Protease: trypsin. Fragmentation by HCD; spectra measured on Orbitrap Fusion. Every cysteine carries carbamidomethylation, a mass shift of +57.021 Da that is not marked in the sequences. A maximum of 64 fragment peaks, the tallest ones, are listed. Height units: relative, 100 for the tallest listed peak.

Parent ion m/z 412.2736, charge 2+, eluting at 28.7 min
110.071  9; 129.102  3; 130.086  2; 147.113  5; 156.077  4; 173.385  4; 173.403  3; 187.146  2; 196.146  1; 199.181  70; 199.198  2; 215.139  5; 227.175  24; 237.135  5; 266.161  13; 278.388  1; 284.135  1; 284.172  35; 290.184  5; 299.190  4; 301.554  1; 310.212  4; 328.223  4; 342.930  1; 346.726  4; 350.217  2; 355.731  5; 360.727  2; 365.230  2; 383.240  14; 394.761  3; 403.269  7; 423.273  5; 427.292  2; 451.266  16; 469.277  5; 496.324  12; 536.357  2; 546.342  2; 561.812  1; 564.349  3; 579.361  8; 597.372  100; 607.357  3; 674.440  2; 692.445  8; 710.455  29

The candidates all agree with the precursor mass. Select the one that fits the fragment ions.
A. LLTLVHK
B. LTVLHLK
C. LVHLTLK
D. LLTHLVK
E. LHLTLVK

The answer is A. How many b and y ions match? 10 for A, 6 for B, 5 for C, 8 for D and 3 for E.

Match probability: 99%
Peak assignments:
ion	m/z
imm H	110.071
y1-H2O	129.102
y1-NH3	130.086
y1	147.113
internal LT-CO	187.146
a2	199.181
internal LT	215.139
b2	227.175
internal VH	237.135
y2-H2O	266.161
y2	284.172
y5-H2O++	290.184
y5++	299.190
b3-H2O	310.212
b3	328.223
y6-H2O++	346.726
internal LVH	350.217
y6++	355.731
y3-H2O	365.230
y3	383.240
parent-H2O++	403.269
internal LTLV	427.292
internal TLVH	451.266
y4	496.324
y5-H2O	579.361
y5	597.372
y6-H2O	692.445
y6	710.455